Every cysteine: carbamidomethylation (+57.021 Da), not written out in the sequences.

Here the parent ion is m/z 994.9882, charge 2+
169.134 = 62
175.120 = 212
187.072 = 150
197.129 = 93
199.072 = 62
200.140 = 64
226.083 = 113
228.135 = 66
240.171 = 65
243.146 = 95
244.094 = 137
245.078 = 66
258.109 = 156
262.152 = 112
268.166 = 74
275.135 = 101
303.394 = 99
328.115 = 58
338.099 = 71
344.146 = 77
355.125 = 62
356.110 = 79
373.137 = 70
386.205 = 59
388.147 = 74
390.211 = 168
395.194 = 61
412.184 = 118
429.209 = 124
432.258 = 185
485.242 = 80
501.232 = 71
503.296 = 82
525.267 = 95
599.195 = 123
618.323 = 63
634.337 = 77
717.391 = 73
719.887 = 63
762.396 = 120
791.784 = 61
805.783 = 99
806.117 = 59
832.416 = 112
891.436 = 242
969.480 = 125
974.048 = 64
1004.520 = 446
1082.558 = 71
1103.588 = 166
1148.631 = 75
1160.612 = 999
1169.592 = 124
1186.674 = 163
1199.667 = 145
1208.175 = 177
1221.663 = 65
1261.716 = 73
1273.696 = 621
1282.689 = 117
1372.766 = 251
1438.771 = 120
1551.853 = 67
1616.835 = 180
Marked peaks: y1+ = 175.120, b2-H2O+ = 226.083, b2+ = 244.094, int. EN[+0.9840] = 245.078, int. EQ = 258.109, y2+ = 262.152, int. N[+0.9840]EV = 344.146, b3-H2O+ = 355.125, b3-NH3+ = 356.110, b3+ = 373.137, y4+ = 390.211, y5+ = 503.296, b5-H2O+ = 599.195, y6+ = 634.337, y7+ = 762.396, y8+ = 891.436, y9+ = 1004.520, y10+ = 1103.588, y11+ = 1160.612, y12+ = 1273.696, y13+ = 1372.766, y15+ = 1616.835
Peptide candidates:
#1 ENEN[+0.9840]EVLGVIEQMLGASR (98%)
PTMs: deamidation on N4 | Mass error: +4.9 ppm | Explained intensity: 54% | Bond coverage: 14 of 17 | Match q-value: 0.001 | Stretches of unproven order: E1-N2, N4-E5, G15-A16

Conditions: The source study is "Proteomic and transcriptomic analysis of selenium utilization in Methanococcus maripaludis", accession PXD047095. The specimen is from Methanococcus maripaludis. Conditions of this sample: strain: JJ (DSM 2067); genome: CP026606; material: cells; medium: McSe medium. Protein cleavage by trypsin. Instrument = Q Exactive; fragmentation = HCD.